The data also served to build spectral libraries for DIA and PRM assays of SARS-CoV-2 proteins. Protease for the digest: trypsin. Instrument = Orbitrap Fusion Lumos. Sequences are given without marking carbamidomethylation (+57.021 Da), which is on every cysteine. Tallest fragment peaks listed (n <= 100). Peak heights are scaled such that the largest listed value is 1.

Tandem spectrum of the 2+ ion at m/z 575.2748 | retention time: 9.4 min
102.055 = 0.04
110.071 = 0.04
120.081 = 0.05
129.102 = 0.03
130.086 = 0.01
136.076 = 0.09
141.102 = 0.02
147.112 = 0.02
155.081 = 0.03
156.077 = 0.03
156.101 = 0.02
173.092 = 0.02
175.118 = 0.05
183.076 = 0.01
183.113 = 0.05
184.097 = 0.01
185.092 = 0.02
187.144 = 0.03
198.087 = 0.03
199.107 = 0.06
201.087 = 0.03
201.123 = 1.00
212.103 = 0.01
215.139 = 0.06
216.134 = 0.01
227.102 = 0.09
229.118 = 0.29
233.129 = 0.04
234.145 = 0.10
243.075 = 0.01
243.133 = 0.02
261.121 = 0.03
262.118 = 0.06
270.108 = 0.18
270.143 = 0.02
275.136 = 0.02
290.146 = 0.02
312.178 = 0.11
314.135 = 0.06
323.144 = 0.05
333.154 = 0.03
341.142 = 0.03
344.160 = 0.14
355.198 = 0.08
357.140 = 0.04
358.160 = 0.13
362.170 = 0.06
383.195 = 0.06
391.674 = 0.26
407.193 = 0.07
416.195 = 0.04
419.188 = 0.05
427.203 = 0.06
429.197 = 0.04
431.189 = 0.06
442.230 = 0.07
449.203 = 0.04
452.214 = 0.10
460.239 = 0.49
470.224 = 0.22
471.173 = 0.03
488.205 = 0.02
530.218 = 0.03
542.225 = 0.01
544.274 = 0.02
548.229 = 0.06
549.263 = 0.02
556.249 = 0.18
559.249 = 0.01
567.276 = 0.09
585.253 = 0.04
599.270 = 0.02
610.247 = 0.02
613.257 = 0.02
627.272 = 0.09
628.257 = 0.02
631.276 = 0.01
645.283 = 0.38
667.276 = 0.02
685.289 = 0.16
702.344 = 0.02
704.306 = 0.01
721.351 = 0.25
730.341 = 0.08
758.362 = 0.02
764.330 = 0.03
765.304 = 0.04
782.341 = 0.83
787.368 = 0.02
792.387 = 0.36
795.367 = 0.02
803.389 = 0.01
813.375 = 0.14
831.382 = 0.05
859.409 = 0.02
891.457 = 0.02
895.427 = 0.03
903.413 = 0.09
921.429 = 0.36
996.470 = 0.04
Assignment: DLEAFNPESK, 0.99
Elemental formula: C50H76N12O19
Calculated monoisotopic mass: 1148.5350 Da
Precursor mass error: +0.1 ppm
Explained intensity: 42%
Neutral mass: 1148.535 Da
Residues whose order the peaks leave open: D1-L2, F5-N6
Assigned peaks: {"Imm-E": 102.055, "Imm-F": 120.081, "y1-H2O": 129.102, "y1-NH3": 130.086, "y1": 147.112, "a2": 201.123, "y2-H2O": 216.134, "b2": 229.118, "y2": 234.145, "int. PES": 314.135, "int. AFN": 333.154, "int. NPE": 341.142, "b3": 358.160, "b4": 429.197, "y4-H2O": 442.230, "y8-H2O^2": 452.214, "y4": 460.239, "y6": 721.351, "b7": 787.368, "y7": 792.387, "y8-H2O": 903.413, "y8": 921.429}